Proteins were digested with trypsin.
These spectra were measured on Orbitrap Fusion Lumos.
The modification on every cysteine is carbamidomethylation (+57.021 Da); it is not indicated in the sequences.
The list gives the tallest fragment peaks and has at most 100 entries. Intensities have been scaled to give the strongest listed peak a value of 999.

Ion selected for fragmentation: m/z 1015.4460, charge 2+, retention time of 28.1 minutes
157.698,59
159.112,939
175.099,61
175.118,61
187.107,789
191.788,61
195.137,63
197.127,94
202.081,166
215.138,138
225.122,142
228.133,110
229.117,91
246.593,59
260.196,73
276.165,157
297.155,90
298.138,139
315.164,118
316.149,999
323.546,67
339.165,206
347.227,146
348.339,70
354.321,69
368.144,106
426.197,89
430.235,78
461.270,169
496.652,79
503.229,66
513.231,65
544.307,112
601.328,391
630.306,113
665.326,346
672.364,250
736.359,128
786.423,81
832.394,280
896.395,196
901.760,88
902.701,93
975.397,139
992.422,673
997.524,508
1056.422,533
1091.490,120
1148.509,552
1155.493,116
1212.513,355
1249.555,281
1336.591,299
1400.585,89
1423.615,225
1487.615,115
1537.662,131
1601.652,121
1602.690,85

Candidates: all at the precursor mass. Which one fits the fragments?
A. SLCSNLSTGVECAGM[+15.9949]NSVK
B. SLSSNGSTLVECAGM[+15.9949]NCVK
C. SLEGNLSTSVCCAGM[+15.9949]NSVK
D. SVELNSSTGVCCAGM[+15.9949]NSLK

The answer is D. Match counts for b and y ions: 1 for A, 0 for B, 1 for C and 15 for D.

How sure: 99%
Peak labels: a2 (159.11), b2 (187.11), internal-NS (202.08), internal-LN (228.13), internal-VE (229.12), y2 (260.20), internal-LNS-H2O (297.16), b3-H2O (298.14), internal-LNS (315.16), b3 (316.15), y3 (347.23), y4 (461.27), y5-CH4SO (544.31), y6-CH4SO (601.33), b6 (630.31), y6 (665.33), y7-CH4SO (672.36), y7 (736.36), y8-CH4SO (832.39), y8 (896.40), y9-CH4SO (992.42), y9 (1056.42), y10-CH4SO (1091.49), y11-CH4SO (1148.51), y10 (1155.49), y11 (1212.51), y12-CH4SO (1249.56), y13-CH4SO (1336.59), y13 (1400.59), y14-CH4SO (1423.62), y14 (1487.62), y15-CH4SO (1537.66), y15 (1601.65)